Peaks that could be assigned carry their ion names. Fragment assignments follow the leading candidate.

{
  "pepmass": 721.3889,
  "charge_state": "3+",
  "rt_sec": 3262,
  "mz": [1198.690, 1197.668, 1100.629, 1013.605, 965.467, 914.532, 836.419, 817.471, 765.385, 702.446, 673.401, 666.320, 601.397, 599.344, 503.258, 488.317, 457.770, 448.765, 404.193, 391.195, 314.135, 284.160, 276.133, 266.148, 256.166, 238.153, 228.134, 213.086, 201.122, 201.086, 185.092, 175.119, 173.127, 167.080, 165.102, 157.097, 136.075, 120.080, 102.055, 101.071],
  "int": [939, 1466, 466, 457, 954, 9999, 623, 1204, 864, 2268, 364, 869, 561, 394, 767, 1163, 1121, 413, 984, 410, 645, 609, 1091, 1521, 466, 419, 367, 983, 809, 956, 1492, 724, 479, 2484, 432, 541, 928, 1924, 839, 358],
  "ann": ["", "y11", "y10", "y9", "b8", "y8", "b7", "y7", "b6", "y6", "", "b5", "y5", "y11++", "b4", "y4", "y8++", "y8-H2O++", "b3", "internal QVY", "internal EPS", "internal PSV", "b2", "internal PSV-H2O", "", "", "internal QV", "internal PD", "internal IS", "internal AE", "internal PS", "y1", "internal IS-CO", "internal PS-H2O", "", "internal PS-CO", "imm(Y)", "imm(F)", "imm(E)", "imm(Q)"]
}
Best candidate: FQQVYVAEPSVPDTISILR
Conf.: almost certain
Alternative assignments: none
Molecular formula: C99H156N24O30; Calculated mass: 2161.1419 Da; Error: +1.4 ppm; Intensity explained: 94%; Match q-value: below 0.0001; Observed mass: 2161.145 Da; Stretches of unproven order: F1-Q2, S16-L18

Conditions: The sample was prepared from Arabidopsis thaliana. The proteins had been digested by trypsin. The instrument in this experiment was Q Exactive Plus.